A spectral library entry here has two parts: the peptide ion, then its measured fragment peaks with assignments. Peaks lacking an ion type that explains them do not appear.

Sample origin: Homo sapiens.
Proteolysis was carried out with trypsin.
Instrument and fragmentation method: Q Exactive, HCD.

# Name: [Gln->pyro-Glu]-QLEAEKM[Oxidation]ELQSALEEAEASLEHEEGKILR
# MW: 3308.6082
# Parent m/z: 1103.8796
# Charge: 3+
Product m/z	rel_int	Ion
102.055	6	imm. E
110.072	5	imm. H
175.119	21	y1
197.128	4	a2
201.087	25	internal EA
225.123	8	b2
240.134	10	internal EK-H2O
243.134	7	internal LE
258.145	4	internal EK
259.092	5	internal EE
288.203	7	y2
312.119	7	internal EAE-H2O
330.129	10	internal EAE
354.166	27	b3
372.177	5	internal LEE
401.202	4	internal SALE
401.286	9	y3
425.202	29	b4
443.213	4	internal LEAE
491.277	27	y8²⁺
518.263	4	internal KM[Oxidation]EL
546.794	4	y9-H2O²⁺
554.245	17	b5
555.798	7	y9²⁺
586.403	21	y5
600.284	4	b10²⁺
612.340	8	y10²⁺
634.794	11	b11-H2O²⁺
643.799	7	b11²⁺
655.856	18	y11²⁺
670.312	15	b12-H2O²⁺
679.317	5	b12²⁺
682.335	4	b6
691.374	24	y12²⁺
715.445	20	y6
735.858	6	b13²⁺
755.895	9	y13²⁺
765.377	7	b7-CH4SO
791.415	13	y14²⁺
800.380	4	b14²⁺
811.364	4	b7-H2O
829.375	7	b7
844.487	26	y7
855.936	12	y15²⁺
894.419	6	b8-CH4SO
900.422	4	b16²⁺
958.418	15	b8
976.999	11	y17²⁺
981.547	40	y8
986.155	8	y26³⁺
1007.502	5	b9-CH4SO
1012.517	12	y18²⁺
1056.033	28	y19²⁺
1071.500	12	b9
1082.542	100	prec-CH4SO³⁺
1097.872	19	prec-H2O³⁺
1110.589	31	y9
1111.056	4	y20-H2O²⁺
1120.062	19	y20²⁺
1176.604	20	y21²⁺
1199.559	11	b10
1223.677	17	y10
1232.121	3	y22-H2O²⁺
1241.126	20	y22²⁺
1282.645	19	y23-CH4SO²⁺
1286.595	4	b11
1310.705	30	y11
1314.644	22	y23²⁺
1346.692	7	y24-CH4SO²⁺
1357.630	10	b12
1378.693	8	y24²⁺
1381.743	23	y12
1470.713	7	b13
1510.784	15	y13
1581.820	10	y14
1599.750	4	b14
1710.865	6	y15
1839.909	5	y16
//
Conf.: 99%

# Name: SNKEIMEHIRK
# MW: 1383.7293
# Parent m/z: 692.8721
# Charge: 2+
Product m/z	rel_int	Ion
110.071	21	imm. H
129.102	84	y1-H2O
147.112	8	y1
185.056	2	b2-NH3
202.082	12	b2
240.133	6	internal KE-H2O
243.145	3	internal NK
258.144	3	internal KE
303.213	15	y2
312.166	8	b3-H2O
313.150	16	b3-NH3
330.176	10	b3
371.229	3	internal KEI
416.297	13	y3
441.208	16	b4-H2O
442.191	13	b4-NH3
459.219	40	b4
519.283	5	y8-H2O²⁺
519.776	2	y8-NH3²⁺
528.285	8	y8²⁺
544.310	3	a5
553.356	31	y4
572.302	17	b5
583.328	2	y9-H2O²⁺
583.822	3	y9-NH3²⁺
592.333	42	y9²⁺
611.304	3	b10-NH3²⁺
619.817	13	b10²⁺
640.838	2	y10-NH3²⁺
649.354	8	y10²⁺
675.349	9	a6
682.398	29	y5
683.867	12	prec-H2O²⁺
684.359	41	prec-NH3²⁺
703.341	6	b6
796.414	2	y6-NH3
813.438	82	y6
832.381	2	b7
926.522	100	y7
969.444	6	b8
1037.554	8	y8-H2O
1038.543	8	y8-NH3
1055.563	95	y8
1082.524	6	b9
1183.658	13	y9
//
Conf.: 99%

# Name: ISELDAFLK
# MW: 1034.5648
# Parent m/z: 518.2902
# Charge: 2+
Product m/z	rel_int	Ion
102.055	9	imm. E
120.081	31	imm. F
129.102	11	y1-H2O
130.086	5	y1-NH3
147.112	14	y1
173.128	31	a2
183.113	8	b2-H2O
189.086	5	internal SE-CO
191.117	4	internal AF-CO
199.071	4	internal SE-H2O
201.123	17	b2
217.082	9	internal SE
219.111	2	internal AF
233.164	2	internal FL-CO
242.187	2	y2-H2O
260.196	14	y2
261.159	2	internal FL
300.154	5	internal LDA
312.155	10	b3-H2O
330.164	6	b3
332.195	1	internal AFL
334.138	10	internal DAF
340.149	5	internal ELD-H2O
358.159	4	internal ELD
407.265	13	y3
429.195	2	internal ELDA
445.193	1	internal SELD
447.223	9	internal LDAF
478.301	20	y4
593.327	20	y5
706.411	23	y6
776.379	2	b7
817.444	7	y7-H2O
835.454	34	y7
904.477	6	y8-H2O
922.485	100	y8
//
Conf.: 99%

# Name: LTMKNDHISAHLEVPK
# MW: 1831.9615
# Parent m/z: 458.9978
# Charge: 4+
Product m/z	rel_int	Ion
102.055	6	imm. E
104.053	12	imm. M
110.071	49	imm. H
129.102	76	y1-H2O
130.086	11	y1-NH3
147.112	25	y1
187.144	28	a2
197.128	6	b2-H2O
201.123	4	internal IS
215.139	17	b2
226.155	24	y2-H2O
243.134	5	internal LE
244.165	100	y2
251.150	5	internal HI
260.142	4	internal MK
343.234	12	y3
361.713	8	y6²⁺
367.136	5	internal NDH
409.220	6	internal HISA
416.876	4	b11³⁺
420.703	5	b7²⁺
440.747	10	y8²⁺
454.266	4	y4-H2O
472.276	10	y4
479.259	6	internal HLEV
495.231	6	internal KNDH
496.602	9	y13³⁺
496.938	10	y13³⁺ isotope
497.583	8	b13³⁺
540.284	12	y14³⁺
565.819	4	y10²⁺
573.965	9	y15³⁺
574.298	14	y15³⁺ isotope
585.359	12	y5
623.327	7	y11²⁺
624.809	16	b11²⁺
675.348	13	a6
680.353	12	y12²⁺
703.342	4	b6
722.415	5	y6
744.400	13	y13²⁺
745.869	6	b13²⁺
793.456	5	y7
840.401	6	b7
880.486	18	y8
993.574	6	y9
//
Conf.: 99%